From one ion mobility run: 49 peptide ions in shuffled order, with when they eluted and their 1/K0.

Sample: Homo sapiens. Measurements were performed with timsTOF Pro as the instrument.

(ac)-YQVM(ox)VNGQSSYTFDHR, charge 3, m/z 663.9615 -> 1/K0 0.907, RT 39.3 min
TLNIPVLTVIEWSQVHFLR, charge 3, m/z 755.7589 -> 1/K0 0.973, RT 107.6 min
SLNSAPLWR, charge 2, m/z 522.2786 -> 1/K0 0.845, RT 48.1 min
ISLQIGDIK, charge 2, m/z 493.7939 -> 1/K0 0.836, RT 58.5 min
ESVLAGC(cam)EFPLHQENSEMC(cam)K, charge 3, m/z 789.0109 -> 1/K0 0.917, RT 56.1 min
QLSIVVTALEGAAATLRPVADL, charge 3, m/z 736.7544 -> 1/K0 1.000, RT 110.2 min
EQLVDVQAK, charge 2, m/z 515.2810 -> 1/K0 0.870, RT 33.1 min
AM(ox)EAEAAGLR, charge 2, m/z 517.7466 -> 1/K0 0.826, RT 22.1 min
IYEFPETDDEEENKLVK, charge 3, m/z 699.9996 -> 1/K0 0.972, RT 54.5 min
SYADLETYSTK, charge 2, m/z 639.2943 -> 1/K0 0.945, RT 41.3 min
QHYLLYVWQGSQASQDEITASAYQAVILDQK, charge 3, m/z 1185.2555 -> 1/K0 1.119, RT 89.8 min
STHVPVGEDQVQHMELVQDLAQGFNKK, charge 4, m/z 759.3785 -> 1/K0 1.015, RT 68.1 min
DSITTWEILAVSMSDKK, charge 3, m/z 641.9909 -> 1/K0 0.910, RT 85.1 min
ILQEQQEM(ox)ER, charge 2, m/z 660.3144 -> 1/K0 0.922, RT 21.8 min
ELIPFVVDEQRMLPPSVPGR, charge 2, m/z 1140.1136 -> 1/K0 1.314, RT 99.7 min
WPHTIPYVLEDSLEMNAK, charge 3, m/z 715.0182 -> 1/K0 0.897, RT 80.4 min
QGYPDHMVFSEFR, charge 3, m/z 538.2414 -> 1/K0 0.805, RT 56.8 min
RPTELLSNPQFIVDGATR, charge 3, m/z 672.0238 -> 1/K0 0.852, RT 63.5 min
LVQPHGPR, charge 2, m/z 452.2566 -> 1/K0 0.805, RT 15.8 min
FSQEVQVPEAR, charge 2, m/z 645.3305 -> 1/K0 0.926, RT 40.8 min
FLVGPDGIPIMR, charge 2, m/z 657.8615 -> 1/K0 0.941, RT 78.5 min
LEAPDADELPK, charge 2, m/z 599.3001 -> 1/K0 0.885, RT 46.3 min
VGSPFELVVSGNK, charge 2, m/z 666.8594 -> 1/K0 0.963, RT 65.1 min
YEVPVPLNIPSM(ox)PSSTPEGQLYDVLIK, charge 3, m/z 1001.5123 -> 1/K0 1.035, RT 101.1 min
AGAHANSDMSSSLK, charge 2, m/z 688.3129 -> 1/K0 0.956, RT 18.0 min
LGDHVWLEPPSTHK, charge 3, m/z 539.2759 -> 1/K0 0.823, RT 42.2 min
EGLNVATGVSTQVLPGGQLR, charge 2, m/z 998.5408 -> 1/K0 1.162, RT 69.3 min
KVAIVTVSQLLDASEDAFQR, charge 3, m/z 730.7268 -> 1/K0 0.927, RT 88.5 min
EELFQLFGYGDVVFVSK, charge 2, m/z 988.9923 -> 1/K0 1.175, RT 103.8 min
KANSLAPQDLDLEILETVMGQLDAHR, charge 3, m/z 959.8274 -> 1/K0 1.102, RT 105.6 min
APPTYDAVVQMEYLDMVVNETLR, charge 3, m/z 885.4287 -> 1/K0 0.973, RT 108.0 min
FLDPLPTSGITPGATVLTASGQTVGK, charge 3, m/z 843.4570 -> 1/K0 1.117, RT 86.6 min
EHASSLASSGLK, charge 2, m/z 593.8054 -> 1/K0 0.896, RT 20.8 min
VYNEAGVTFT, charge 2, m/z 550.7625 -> 1/K0 0.867, RT 53.1 min
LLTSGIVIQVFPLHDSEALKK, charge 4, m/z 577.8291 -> 1/K0 0.862, RT 78.2 min
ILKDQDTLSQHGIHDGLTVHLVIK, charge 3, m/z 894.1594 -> 1/K0 1.109, RT 54.7 min
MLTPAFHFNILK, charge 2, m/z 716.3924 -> 1/K0 1.022, RT 74.3 min
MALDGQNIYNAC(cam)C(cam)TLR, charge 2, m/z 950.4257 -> 1/K0 1.118, RT 59.4 min
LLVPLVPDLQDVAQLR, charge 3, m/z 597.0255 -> 1/K0 0.879, RT 101.9 min
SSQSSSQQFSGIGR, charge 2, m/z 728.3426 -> 1/K0 0.962, RT 29.8 min
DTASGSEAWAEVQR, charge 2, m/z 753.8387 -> 1/K0 0.978, RT 43.7 min
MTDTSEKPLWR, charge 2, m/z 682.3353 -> 1/K0 0.981, RT 33.7 min
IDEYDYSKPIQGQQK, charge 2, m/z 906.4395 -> 1/K0 1.099, RT 35.5 min
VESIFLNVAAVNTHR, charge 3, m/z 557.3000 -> 1/K0 0.870, RT 62.6 min
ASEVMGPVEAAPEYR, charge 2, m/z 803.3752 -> 1/K0 1.021, RT 48.7 min
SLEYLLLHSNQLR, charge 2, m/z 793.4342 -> 1/K0 1.119, RT 66.2 min
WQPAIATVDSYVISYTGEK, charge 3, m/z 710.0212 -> 1/K0 1.015, RT 86.5 min
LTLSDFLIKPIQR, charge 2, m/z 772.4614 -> 1/K0 1.071, RT 81.9 min
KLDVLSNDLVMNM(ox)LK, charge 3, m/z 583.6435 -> 1/K0 0.832, RT 68.5 min